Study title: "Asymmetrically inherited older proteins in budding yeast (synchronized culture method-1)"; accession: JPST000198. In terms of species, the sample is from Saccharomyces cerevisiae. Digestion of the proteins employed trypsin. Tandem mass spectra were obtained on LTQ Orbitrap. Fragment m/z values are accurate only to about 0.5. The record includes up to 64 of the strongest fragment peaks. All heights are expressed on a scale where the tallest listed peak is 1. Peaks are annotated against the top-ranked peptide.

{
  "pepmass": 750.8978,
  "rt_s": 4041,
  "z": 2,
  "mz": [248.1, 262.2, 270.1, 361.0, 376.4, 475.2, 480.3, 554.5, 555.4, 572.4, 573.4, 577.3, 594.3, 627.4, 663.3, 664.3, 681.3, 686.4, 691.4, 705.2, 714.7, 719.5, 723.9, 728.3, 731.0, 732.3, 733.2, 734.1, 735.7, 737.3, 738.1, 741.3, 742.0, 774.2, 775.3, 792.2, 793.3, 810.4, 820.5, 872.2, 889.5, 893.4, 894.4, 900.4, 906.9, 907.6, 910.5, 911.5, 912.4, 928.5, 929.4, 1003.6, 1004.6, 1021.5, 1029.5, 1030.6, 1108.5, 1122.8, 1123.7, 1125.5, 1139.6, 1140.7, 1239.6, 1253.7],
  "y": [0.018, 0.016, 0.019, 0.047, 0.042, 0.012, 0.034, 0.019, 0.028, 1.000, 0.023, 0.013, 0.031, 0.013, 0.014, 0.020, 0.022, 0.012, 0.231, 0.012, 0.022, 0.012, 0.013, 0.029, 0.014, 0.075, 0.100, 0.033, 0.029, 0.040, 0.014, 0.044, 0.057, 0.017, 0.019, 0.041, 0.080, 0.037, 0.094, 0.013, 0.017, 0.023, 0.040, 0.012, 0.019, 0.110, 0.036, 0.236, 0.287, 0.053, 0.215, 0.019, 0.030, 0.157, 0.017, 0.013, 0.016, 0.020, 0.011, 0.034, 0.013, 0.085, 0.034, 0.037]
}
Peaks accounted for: y8 at 929.4 | y8-H2O at 911.5 | y8-NH3 at 912.4 | y10-H2O at 1125.5 | b5 or y10^2 at 572.4 | parent-H2O^2 at 742.0
What it could be:
#1 ENNTINLNRGLSR	0.85
#2 something else	0.15
Formula: C60H105N23O22 | Theoretical neutral mass: 1499.7805 Da | Backbone bonds with an ion: 1 of 12 | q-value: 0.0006 | Protein: Protein ZDS1 (ZDS1, P50111) | Measured neutral mass: 1499.781 Da